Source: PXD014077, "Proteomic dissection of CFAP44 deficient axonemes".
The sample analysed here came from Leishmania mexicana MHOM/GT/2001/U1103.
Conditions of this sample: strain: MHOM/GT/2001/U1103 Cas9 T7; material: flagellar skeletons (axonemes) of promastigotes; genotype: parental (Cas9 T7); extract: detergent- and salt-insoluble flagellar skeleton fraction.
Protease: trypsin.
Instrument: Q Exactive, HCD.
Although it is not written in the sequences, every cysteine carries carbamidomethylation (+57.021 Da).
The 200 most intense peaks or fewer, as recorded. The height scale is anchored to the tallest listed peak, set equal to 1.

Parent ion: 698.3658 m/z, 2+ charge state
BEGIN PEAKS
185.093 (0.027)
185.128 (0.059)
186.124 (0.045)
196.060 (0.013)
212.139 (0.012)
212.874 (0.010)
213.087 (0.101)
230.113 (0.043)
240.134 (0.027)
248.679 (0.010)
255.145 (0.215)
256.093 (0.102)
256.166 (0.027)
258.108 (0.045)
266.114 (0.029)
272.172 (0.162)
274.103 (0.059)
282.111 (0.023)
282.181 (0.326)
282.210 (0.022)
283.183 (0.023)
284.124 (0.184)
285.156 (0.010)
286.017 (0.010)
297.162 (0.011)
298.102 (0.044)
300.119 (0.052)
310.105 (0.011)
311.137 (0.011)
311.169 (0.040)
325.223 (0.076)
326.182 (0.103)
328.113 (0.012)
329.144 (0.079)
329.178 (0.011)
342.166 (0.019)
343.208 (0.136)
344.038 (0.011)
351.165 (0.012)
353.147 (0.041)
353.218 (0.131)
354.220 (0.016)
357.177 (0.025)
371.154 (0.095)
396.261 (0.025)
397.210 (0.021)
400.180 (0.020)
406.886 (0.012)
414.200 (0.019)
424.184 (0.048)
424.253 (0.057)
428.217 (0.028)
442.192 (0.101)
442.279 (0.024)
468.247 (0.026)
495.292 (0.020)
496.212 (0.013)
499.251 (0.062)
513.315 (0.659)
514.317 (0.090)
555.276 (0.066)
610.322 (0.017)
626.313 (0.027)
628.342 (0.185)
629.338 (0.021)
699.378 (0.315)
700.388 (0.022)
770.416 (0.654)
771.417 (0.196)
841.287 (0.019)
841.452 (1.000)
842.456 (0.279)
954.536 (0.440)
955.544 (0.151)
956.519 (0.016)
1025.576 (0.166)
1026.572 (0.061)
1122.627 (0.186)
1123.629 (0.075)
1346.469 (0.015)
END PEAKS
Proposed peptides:
1. ASDPALAAADAVAPR (99%)
Modified residues: none; Formula: C59H98N18O21; Calculated monoisotopic mass: 1394.7154 Da; Mass error: +1.2 ppm; Backbone bonds with an ion: 10 of 14; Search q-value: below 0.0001; From protein: Flagellar attachment zone protein (LMXM_33_0680, E9B4N7); Measured neutral mass: 1394.717 Da; Residues whose order the peaks leave open: A1-D3, P14-R15
Peak labels: 185.093 internal-DP-CO, 185.128 internal-AL, 213.087 internal-DP, 255.145 y2-NH3, 256.093 b3-H2O, 256.166 internal-ALA, 258.108 internal-AAD, 272.172 y2, 274.103 b3, 282.111 internal-SDP-H2O, 282.181 internal-PAL, 283.183 internal-PAL isotope, 284.124 internal-DPA, 300.119 internal-SDP, 326.182 y3-NH3, 329.144 internal-AAAD, 343.208 y3, 353.147 b4-H2O, 353.218 internal-PALA, 354.220 internal-PALA isotope, 357.177 internal-ADAV, 371.154 b4, 397.210 internal-DPAL, 414.200 a5, 424.184 b5-H2O, 424.253 internal-PALAA, 442.192 b5, 442.279 y4, 495.292 internal-PALAAA, 513.315 y5, 514.317 y5 isotope, 555.276 b6, 626.313 b7, 628.342 y6, 770.416 y8, 771.417 y8 isotope, 841.452 y9, 842.456 y9 isotope, 954.536 y10, 955.544 y10 isotope, 1025.576 y11, 1026.572 y11 isotope, 1122.627 y12, 1123.629 y12 isotope